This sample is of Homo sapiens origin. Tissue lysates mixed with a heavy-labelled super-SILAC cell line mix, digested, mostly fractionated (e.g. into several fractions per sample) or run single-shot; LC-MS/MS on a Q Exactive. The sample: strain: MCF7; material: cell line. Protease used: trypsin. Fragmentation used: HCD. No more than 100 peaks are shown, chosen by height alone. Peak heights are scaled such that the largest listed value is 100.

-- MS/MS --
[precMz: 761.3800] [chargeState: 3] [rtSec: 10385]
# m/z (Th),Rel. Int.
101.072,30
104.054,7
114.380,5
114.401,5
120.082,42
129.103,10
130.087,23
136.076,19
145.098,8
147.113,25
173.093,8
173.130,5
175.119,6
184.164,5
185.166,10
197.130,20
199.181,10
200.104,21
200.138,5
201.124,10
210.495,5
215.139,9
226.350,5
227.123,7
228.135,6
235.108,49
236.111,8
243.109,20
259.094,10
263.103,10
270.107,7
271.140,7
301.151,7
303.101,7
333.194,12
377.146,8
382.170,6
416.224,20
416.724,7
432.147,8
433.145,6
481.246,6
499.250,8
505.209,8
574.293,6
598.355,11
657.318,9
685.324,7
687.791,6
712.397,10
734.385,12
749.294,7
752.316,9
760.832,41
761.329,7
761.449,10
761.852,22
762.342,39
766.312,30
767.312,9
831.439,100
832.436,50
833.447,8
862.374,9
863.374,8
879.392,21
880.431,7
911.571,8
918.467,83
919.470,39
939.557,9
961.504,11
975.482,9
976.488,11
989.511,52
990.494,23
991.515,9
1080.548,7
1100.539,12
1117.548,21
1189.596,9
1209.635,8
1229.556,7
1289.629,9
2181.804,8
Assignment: DFNQNFILTAQASPSNTVWK isolated at M+1 (85%)
PTMs: none; Formula: C103H153N27O32; Bond coverage: 13 of 19; Organism: Homo sapiens; Observed mass: 2281.118 Da (M+1 peak); Stretches of unproven order: D1-F2, N5-F6, T9-A10, S15-V18
Peaks accounted for:
ion	m/z
immonium Q	101.072
immonium F	120.082
y1-18	129.103
y1-17	130.087
int. TA-28	145.098
y1	147.113
int. TA	173.093
int. TV-28	173.130
int. LT-18	197.130
int. AQ	200.104
int. TV	201.124
int. LT	215.139
a2	235.108
a2 isotope	236.111
int. NQ	243.109
b2	263.103
int. AQA	271.140
int. TAQ	301.151
y2	333.194
b3	377.146
y7^2	416.224
y7^2 isotope	416.724
int. PSNTV	499.250
b4	505.209
y6	734.385
b6-17	749.294
b6	766.312
b6 isotope	767.312
y7	831.439
y7 isotope	832.436
b7-17	862.374
b7-17 isotope	863.374
b7	879.392
y8	918.467
y8 isotope	919.470
y9	989.511
y10-17	1100.539
y10	1117.548
y12	1289.629